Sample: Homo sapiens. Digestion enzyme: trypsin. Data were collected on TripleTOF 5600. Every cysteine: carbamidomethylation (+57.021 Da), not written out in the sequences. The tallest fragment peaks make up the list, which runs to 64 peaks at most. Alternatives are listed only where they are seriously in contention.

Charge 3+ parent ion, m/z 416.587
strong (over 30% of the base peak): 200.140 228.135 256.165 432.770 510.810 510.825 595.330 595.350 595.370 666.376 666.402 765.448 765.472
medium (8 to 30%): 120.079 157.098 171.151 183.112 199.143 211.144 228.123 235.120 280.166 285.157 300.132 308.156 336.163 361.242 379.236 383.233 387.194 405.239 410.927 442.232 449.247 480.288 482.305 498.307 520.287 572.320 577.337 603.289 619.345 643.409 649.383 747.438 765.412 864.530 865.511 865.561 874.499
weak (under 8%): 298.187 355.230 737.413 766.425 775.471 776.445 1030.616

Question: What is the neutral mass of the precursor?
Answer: 1246.739 Da, calculated as (m/z − 1.00728) × 3.

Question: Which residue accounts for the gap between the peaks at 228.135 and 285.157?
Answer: Peak-to-peak difference 57.022; matches glycine (G), residue mass 57.021.

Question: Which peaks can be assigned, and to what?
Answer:
ion	m/z
y3 +TLK	361.24
y4 +H	498.31
y5 +P	595.35
y5 2+	298.19
y6 +A	666.40
y7 +V	765.47
y7 2+	383.23
y8 +V	864.53
y8 2+	432.77
y9 2+ +V	482.31
y10 2+ +G	510.81
b2 +NL	228.14
b3 +G	285.16
y4-H2O	480.29
y5-H2O	577.34
y7-H2O	747.44
a2	200.14
int GV	157.10
int VV-CO	171.15
int VV	199.14
int PH	235.12
int GVV	256.17

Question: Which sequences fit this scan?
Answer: NLGVVVAPHTLK - near certain, 99%

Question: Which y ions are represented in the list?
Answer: y3, y4, y5, y6, y7, y8, y9 and y10.

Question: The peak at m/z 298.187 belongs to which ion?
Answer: The ion at m/z 298.187 is y5 2+, corresponding to the last 5 residues (PHTLK), charge 2+.

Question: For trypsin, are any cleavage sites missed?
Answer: Zero.

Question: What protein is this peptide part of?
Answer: Large ribosomal subunit protein bL9m (MRPL9, Q9BYD2), residues 196 to 207.